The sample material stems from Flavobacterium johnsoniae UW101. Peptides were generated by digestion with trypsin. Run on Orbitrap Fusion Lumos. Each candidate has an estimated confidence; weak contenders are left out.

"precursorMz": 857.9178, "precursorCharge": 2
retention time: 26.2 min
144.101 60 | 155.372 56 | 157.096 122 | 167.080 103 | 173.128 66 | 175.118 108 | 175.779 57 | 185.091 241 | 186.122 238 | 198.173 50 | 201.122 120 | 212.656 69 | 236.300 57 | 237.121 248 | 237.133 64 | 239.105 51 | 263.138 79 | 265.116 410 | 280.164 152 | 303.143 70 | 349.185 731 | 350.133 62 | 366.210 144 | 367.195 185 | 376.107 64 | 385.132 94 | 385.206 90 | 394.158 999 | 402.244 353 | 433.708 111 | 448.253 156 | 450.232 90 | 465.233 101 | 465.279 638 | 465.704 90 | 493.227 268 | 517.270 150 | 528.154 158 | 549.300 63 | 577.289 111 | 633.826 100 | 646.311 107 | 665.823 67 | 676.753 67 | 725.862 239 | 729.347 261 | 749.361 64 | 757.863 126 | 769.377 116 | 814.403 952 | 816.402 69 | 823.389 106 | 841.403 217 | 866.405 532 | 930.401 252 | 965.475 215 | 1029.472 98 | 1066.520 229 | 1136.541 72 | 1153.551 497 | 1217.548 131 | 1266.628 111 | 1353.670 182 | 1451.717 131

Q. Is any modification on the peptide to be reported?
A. Yes, list oxidation on M10.

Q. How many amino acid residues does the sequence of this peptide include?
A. A total of 15 residues.

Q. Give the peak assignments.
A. y1 = 175.118; y3 = 402.244; y4 = 517.270; y5 = 646.311; y7 = 930.401; y7++ = 465.704; y8 = 1029.472; y10 = 1217.548; y11++ = 665.823; y13++ = 757.863; b2 = 201.122; b4 = 385.206; y6-CH4SO = 729.347; y7-CH4SO = 866.405; y7-CH4SO++ = 433.708; y8-CH4SO = 965.475; y9-CH4SO = 1066.520; y10-CH4SO = 1153.551; y11-CH4SO = 1266.628; y11-CH4SO++ = 633.826; y12-CH4SO = 1353.670; y13-CH4SO++ = 725.862; b3-H2O = 280.164; b4-H2O = 367.195; a2 = 173.128

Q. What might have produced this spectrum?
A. ISPSLSTVHM(+15.99)EDINR
Posterior probability: 99%

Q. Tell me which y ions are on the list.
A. y1, y3, y4, y5, y7, y8, y10, y11 and y13.